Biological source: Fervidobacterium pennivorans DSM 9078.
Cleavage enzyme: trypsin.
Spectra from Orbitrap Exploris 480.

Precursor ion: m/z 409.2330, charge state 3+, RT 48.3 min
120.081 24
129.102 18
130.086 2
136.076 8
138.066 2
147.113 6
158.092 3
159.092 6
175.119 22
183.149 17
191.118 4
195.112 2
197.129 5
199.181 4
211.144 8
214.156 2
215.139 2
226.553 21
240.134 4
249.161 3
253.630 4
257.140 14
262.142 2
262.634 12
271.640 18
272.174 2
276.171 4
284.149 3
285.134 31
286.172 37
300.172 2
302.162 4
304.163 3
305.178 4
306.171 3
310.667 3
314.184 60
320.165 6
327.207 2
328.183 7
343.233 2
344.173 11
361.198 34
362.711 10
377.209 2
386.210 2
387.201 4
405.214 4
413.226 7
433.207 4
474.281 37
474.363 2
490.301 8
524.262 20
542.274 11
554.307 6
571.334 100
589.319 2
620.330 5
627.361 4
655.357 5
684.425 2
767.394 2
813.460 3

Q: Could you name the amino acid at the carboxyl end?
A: Arginine [R].

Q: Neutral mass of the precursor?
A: From (m/z − 1.00728) × 3 we get 1224.677 Da.

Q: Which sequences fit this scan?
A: HFKEIPLWR
Conf.: 99%

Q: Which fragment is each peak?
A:
571.334: y4
474.281: y3
286.172: y4(2+)
361.198: y2
285.134: b2
120.081: immonium F
175.119: y1
524.262: b4-H2O
271.640: b4(2+)
183.149: internal IP-CO
257.140: a2
262.634: b4-H2O(2+)
344.173: y2-NH3
542.274: b4
211.144: internal IP
413.226: b3
328.183: b5(2+)
554.307: y4-NH3
159.092: immonium W
655.357: b5
405.214: internal FKE
387.201: internal FKE-H2O
276.171: internal FK
627.361: a5
813.460: y6
158.092: y1-NH3
684.425: y5
272.174: internal LW-CO
300.172: internal LW

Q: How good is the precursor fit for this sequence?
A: Theoretical m/z 409.2329; mass error +0.3 ppm.